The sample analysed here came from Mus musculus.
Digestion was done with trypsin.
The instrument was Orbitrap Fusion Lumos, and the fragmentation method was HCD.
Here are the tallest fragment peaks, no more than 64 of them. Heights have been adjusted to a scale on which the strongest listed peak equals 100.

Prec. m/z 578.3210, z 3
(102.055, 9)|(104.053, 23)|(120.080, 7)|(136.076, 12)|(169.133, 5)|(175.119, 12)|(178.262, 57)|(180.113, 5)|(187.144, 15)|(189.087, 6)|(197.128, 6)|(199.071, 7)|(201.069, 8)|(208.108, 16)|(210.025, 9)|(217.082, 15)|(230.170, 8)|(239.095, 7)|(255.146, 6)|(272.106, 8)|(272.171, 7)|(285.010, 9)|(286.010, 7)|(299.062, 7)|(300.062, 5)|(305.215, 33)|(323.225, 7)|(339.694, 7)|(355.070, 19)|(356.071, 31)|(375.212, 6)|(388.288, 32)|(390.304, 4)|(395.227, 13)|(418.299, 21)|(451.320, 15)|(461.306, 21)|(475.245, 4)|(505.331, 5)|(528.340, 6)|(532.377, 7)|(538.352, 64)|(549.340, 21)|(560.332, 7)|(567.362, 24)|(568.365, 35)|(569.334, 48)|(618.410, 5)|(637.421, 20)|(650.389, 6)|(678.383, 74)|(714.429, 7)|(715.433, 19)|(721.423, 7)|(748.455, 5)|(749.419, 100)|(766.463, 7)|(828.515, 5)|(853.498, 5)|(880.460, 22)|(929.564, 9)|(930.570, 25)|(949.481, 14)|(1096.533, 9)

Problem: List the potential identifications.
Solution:
1. [TMTpro]-LMEAMSEVK[TMTpro]S (prob. 0.99)

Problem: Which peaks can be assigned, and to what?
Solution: 538.352 y2, 637.421 y3, 766.463 y4, 853.498 y5, 418.299 b1, 549.340 b2, 678.383 b3, 749.419 b4, 880.460 b5, 1096.533 b7, 748.455 y4-H2O, 949.481 b6-H2O, 390.304 a1, 650.389 a3, 721.423 a4, 102.055 Imm-E, 104.053 Imm-M, 305.215 whole tag

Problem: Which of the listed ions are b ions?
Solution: b1, b2, b3, b4, b5 and b7.

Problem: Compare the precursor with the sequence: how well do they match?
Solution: theoretical_mz=578.3205; error=+0.9 ppm.

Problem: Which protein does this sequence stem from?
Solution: Vacuolar protein sorting-associated protein 33B (Vps33b, P59016), residues 608 to 617.